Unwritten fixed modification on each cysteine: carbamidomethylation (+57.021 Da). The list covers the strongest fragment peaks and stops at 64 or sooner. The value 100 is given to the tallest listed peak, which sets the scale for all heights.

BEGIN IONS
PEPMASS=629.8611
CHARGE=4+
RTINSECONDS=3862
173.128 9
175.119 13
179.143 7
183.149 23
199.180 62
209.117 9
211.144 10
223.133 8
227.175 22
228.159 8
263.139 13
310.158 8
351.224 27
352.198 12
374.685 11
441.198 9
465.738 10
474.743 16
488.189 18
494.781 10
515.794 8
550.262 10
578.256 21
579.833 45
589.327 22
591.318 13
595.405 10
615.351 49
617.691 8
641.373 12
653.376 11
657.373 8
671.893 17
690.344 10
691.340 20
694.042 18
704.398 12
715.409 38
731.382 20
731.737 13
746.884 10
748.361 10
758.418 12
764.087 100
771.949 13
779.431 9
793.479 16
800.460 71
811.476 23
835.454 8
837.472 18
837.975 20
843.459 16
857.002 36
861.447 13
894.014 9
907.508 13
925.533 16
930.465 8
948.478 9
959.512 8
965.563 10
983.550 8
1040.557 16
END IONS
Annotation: y22+++ 764.087, y16++ 800.460, a2 199.180, y12++ 615.351, y11++ 579.833, y14++ 715.409, y17++ 857.002, y6++ 351.224, internal-IP-CO 183.149, b2 227.175, internal-PIDDH 578.256, internal-PIDDHL 691.340, y20+++ 694.042, y13++ 671.893, y20++ 1040.557, y18++ 925.533, y21+++ 731.737, y1 175.119, y15++ 771.949, y9++ 494.781, internal-IP 211.144, internal-PIDD 441.198
Interpretation: IIPIDDHLGISIAGLTADARVLSR
Probability: 99%
PTMs: none
Mass error: +1.2 ppm
Explained intensity: 57%
Protein: Proteasome subunit alpha type-1 (Prosalpha6, P12881)
Protein positions: 63-86

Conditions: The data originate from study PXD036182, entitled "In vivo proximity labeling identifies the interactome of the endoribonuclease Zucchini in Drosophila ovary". This one is from Drosophila melanogaster. Recorded for this sample: material: ovary; genotype: transgenic Zucchini-TurboID; treatment: bait: Zucchini-TurboID; extract: streptavidin-enriched biotinylated peptides. The proteins underwent trypsin digestion. The measurements used Orbitrap Eclipse as the mass spectrometer and HCD for fragmentation.